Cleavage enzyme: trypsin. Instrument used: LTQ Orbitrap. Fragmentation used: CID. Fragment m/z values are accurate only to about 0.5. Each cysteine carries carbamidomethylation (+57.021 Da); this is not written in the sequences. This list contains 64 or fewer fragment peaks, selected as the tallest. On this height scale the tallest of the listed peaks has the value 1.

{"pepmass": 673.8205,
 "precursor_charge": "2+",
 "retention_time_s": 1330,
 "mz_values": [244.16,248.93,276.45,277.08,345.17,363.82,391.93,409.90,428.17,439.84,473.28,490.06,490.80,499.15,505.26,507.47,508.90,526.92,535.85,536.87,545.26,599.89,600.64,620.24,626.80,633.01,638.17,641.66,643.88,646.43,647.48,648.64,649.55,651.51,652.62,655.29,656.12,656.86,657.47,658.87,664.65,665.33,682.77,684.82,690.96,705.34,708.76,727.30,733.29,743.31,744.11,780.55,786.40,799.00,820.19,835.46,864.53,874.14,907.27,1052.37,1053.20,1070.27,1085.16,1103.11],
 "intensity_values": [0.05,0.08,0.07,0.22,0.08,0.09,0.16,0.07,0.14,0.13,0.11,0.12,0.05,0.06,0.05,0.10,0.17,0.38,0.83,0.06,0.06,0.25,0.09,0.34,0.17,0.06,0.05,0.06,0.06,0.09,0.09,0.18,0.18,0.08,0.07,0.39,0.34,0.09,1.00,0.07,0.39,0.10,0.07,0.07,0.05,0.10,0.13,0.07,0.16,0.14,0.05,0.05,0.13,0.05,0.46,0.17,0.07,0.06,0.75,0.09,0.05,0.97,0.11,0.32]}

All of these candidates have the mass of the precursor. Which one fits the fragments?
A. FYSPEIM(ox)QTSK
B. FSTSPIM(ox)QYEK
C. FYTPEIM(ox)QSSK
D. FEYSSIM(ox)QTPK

FEYSSIM(ox)QTPK, choice D. Matched b and y ions stand at 1 for A, 4 for B, 3 for C and 16 for D.

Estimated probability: 0.99
Ions assigned:
1070.27	y9
535.85	y9²⁺
907.27	y8
820.19	y7
664.65	prec-H2O²⁺
526.92	b4
620.24	y5
1103.11	b9
277.08	b2
508.90	b4-H2O
733.29	y6
439.84	b3
1085.16	b9-H2O
473.28	y4
1052.37	y9-H2O
248.93	a2
345.17	y3
727.30	b6
874.14	b7
499.15	a4
244.16	y2